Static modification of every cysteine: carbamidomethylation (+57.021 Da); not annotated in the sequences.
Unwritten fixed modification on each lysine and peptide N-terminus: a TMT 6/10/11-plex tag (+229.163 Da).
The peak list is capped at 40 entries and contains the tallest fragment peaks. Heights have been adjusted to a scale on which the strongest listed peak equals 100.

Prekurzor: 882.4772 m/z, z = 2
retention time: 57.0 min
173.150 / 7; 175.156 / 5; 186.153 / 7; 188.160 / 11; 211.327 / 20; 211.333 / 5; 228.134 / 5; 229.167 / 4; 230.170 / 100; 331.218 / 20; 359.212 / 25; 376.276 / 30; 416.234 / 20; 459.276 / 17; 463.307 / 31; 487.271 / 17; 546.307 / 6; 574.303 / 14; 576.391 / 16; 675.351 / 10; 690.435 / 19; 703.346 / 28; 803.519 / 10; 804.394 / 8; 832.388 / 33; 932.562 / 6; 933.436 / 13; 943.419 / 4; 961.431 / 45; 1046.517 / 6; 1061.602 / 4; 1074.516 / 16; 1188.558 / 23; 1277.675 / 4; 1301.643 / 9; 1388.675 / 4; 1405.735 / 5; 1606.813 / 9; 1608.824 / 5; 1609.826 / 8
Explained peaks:
  376.276 y1
  463.307 y2
  576.391 y3
  690.435 y4
  803.519 y5
  932.562 y6
  1061.602 y7
  1277.675 y9
  1405.735 y11
  359.212 b1
  416.234 b2
  487.271 b3
  574.303 b4
  703.346 b5
  832.388 b6
  961.431 b7
  1074.516 b8
  1188.558 b9
  1301.643 b10
  1388.675 b11
  943.419 b7-H2O
  331.218 a1
  459.276 a3
  546.307 a4
  675.351 a5
  804.394 a6
  933.436 a7
  1046.517 a8
  228.134 int(IN)
  230.170 intact tag
Rank 1: EGASEEEINLSK
Reliability: 99%
Other candidates: none close
Theoretical neutral mass: 1762.9355 Da
Mass error: +2.5 ppm
Explained intensity: 87%
Cleavages seen: 11 of 11
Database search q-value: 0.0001
Residues whose order the peaks leave open: none

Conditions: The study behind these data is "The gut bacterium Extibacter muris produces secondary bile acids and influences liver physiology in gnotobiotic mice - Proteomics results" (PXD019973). Taxon: Mus musculus. Conditions of this sample: material: liver. The enzyme used for digestion was trypsin. What were the spectra measured on? Q Exactive HF.